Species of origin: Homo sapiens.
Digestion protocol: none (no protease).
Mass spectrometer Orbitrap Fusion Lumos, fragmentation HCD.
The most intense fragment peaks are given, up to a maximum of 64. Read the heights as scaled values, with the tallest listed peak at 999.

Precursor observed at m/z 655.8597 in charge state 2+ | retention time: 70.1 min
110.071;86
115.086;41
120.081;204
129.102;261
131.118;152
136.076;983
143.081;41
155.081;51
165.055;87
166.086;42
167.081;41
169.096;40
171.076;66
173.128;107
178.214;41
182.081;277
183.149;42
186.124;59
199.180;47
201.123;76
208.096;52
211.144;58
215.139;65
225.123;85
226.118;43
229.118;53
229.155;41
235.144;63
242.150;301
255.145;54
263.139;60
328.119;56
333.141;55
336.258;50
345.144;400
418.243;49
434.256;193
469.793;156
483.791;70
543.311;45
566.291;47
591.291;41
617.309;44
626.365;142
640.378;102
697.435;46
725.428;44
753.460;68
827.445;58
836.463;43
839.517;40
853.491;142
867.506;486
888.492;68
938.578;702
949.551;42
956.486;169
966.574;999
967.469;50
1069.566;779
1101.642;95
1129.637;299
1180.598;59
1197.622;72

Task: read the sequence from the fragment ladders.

The precursor has m/z 655.8597 and charge 2+, which gives a neutral mass of 1309.705 Da.

The y ladder begins at 19.018 (water plus a proton) and is read from the C-terminus:
y1 182.081: +163.063 = Y
y2 345.144: +163.063 = Y
y(n) 827.445: +482.301 = an unresolved gap
y(n) 956.486: +129.041 = E
y(n) 1069.566: +113.080 = L/I
y(n) 1197.622: +128.056 = Q
Between the last y ion and the whole peptide (MH+): 113.09 = L/I

The b ions, taken from the N-terminus, build up from a proton (1.007):
b2 242.150: +241.143 = possibly L/I + Q
b(n) 640.378: +398.228 = an unresolved gap
b(n) 753.460: +113.082 = L/I
b(n) 867.506: +114.046 = N
b(n) 966.574: +99.068 = V
b(n) 1129.637: +163.063 = Y
Last b ion to MH+ minus water: 163.06 = Y

Given the precursor mass, the b ion at 640.378 and the y ion at 827.445 break bonds that are 156.10 apart: R

Match: LQLERINVYY, calculated mass 1309.703 Da. The masses do not tell L from I, so that choice is not read from the ladders.

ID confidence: 99%
Peak identities: {"966.57": "b8", "136.08": "imm Y", "1069.57": "y8", "938.58": "a8", "867.51": "b7", "345.14": "y2", "242.15": "b2", "1129.64": "b9", "182.08": "y1", "434.26": "b7^2", "956.49": "y7", "640.38": "b5", "1101.64": "a9", "225.12": "b2-NH3", "1197.62": "y9", "483.79": "b8^2", "753.46": "b6", "235.14": "internal VY-CO", "263.14": "internal VY", "1180.60": "y9-NH3", "827.45": "y6", "949.55": "b8-NH3"}